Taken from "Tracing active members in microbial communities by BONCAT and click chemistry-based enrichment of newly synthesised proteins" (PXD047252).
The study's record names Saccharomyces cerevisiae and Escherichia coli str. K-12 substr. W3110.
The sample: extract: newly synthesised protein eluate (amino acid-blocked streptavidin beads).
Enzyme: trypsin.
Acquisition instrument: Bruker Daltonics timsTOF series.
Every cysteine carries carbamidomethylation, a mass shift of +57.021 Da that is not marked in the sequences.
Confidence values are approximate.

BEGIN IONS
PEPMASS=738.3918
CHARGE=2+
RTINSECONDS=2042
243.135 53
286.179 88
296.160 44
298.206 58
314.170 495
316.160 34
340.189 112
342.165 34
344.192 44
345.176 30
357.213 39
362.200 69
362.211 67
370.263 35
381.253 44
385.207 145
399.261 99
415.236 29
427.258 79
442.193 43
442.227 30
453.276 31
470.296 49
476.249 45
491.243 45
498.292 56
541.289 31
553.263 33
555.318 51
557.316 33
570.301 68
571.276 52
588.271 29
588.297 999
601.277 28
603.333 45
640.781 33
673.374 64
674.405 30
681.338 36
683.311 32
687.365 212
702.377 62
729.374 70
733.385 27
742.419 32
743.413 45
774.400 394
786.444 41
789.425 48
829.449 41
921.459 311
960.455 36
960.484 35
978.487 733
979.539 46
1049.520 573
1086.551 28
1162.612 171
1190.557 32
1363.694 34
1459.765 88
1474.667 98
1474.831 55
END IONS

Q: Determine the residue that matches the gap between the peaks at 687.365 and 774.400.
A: The difference is 87.035, which corresponds to serine (S), residue mass 87.032.

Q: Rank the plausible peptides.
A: IAELAGFSVPENTK, probability 99%

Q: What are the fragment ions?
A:
588.297 y(5)
978.487 y(9)
1049.520 y(10)
314.170 b(3)
774.400 y(7)
921.459 y(8)
687.365 y(6)
1162.612 y(11)
385.207 int. AELA
399.261 a(4)
286.179 a(3)
427.258 b(4)
729.374 p-H2O^2
362.200 y(3)
702.377 b(7)
498.292 b(5)
243.135 int. EL
571.276 y(5)-NH3
555.318 b(6)
470.296 a(5)
789.425 b(8)
491.243 y(4)
344.192 y(3)-H2O
296.160 b(3)-H2O
442.193 int. PENT
960.484 y(9)-H2O
345.176 y(3)-NH3

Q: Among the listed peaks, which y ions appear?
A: y3, y4, y5, y6, y7, y8, y9, y10 and y11.

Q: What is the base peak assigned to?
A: m/z 588.297 is due to y(5), that is, the last 5 residues (PENTK), charge 1+.

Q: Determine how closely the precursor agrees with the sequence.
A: The m/z calculates to 738.3907, so the error is +1.5 ppm.

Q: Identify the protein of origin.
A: Bifunctional aldehyde-alcohol dehydrogenase AdhE (adhE, P0A9Q8, Escherichia coli), residues 304 to 317.